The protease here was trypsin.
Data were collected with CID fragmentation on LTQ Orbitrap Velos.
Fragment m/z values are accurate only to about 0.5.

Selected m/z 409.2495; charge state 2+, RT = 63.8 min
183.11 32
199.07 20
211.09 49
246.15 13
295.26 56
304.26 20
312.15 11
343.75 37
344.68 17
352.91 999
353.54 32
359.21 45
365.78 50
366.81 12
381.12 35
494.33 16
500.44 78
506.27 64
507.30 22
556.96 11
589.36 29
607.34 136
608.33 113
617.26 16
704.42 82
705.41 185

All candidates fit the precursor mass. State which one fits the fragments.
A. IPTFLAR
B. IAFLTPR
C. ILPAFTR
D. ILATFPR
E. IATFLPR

A, which is IPTFLAR.

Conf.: 0.99
Annotation: {"y6²⁺": 352.91, "y5": 607.34, "y6": 704.42, "y4": 506.27, "b2": 211.09, "y3": 359.21, "y6-H2O²⁺": 343.75, "a2": 183.11, "y5-H2O": 589.36, "y4 iso1": 507.30, "y5²⁺": 304.26, "y2": 246.15, "b3": 312.15}